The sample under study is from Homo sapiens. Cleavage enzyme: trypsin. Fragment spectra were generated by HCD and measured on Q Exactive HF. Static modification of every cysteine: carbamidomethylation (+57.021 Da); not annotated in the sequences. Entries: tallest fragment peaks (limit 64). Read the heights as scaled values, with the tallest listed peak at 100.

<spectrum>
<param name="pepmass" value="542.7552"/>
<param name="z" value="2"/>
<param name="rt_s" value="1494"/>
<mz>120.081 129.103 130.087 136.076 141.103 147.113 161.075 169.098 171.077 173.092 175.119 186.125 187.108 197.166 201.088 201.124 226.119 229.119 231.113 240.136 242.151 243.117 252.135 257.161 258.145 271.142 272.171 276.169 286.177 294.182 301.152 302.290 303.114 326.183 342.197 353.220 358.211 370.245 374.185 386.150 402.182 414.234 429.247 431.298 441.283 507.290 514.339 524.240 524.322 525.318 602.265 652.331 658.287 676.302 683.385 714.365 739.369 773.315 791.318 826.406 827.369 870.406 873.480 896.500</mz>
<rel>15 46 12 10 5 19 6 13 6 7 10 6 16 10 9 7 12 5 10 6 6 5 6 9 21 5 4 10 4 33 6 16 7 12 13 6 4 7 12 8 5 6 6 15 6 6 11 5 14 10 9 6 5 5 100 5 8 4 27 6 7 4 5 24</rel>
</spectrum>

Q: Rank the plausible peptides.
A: [Gln->pyro-Glu]-QFSSKDDFK (confidence 0.90)

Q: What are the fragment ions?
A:
y1: 147.113
y2: 294.182
y4: 524.240
y5: 652.331
y6: 739.369
y7: 826.406
b6: 676.302
b7: 791.318
y1-H2O: 129.103
y1-NH3: 130.087
b6-H2O: 658.287
b7-H2O: 773.315
a2: 231.113
imm(F): 120.081

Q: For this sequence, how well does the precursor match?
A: By calculation the m/z is 542.7509, which means an error of +7.9 ppm.

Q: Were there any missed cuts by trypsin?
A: The missed-cleavage count is 1, with no cut after K5.